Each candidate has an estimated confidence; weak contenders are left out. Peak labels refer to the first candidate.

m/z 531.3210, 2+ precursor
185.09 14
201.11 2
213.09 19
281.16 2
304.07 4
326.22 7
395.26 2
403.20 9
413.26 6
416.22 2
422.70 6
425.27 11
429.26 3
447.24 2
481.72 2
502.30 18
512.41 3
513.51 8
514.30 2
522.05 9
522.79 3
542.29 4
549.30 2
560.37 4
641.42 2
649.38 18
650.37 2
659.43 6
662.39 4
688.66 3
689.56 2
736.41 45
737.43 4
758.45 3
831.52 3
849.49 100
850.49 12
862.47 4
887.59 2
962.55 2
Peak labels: 304.07 y2; 403.20 y3; 502.30 y4; 649.38 y5; 736.41 y6; 849.49 y7; 425.27 y7++; 481.72 y8++; 213.09 b2; 326.22 b3; 413.26 b4; 560.37 b5; 659.43 b6; 758.45 b7; 887.59 b8; 831.52 y7-H2O; 416.22 y7-H2O++; 395.26 b4-H2O; 542.29 b5-H2O; 641.42 b6-H2O; 185.09 a2; 522.05 p-H2O++; 650.37 y5 M+1; 737.43 y6 M+1; 850.49 y7 M+1
First choice: VIISFVVER, 0.99
Modifications: none; Chemical formula: C50H84N12O13; Calculated monoisotopic mass: 1060.6281 Da; Precursor mass error: -0.6 ppm; Matched intensity: 86%; Bond coverage: 8 of 8; Observed mass: 1060.627 Da; Order not fixed by the main ion series: none

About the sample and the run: The digesting enzyme was trypsin. The instrument was LTQ Orbitrap Velos, and the fragmentation method was CID. MS2 resolution: low (0.5 m/z tolerance).